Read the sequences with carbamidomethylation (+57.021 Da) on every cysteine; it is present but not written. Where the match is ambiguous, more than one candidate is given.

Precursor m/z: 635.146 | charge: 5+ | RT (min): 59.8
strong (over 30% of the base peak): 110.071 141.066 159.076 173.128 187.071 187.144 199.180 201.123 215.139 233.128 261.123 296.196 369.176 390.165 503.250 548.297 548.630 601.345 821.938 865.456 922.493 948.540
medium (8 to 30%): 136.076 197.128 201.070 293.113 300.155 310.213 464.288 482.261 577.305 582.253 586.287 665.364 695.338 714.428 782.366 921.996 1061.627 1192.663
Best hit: ELSIIPYEITLLSPCLHMLPHLHFGLK
How sure: highly likely
Close rivals: n/a
Modified residues: only the fixed ones | Elemental formula: C149H235N35O37S2 | Theoretical neutral mass: 3170.7025 Da | Bond coverage: 7 of 26 | Protein match: Lysine--tRNA ligase (KARS1, Q15046) | Measured neutral mass: 3170.694 Da | Stretches of unproven order: E1-L16, P20-H21, F24-K27
Fragment assignments:
390.17,internal-PYE
948.54,y8
215.14,a2
110.07,Imm-H
601.35,y5
503.25,internal-IPYE
136.08,Imm-Y
464.29,y4
1061.63,y9
665.36,y11^2+
1192.66,y10
714.43,y6

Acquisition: The biological source of the sample is Homo sapiens. Fragmented by HCD.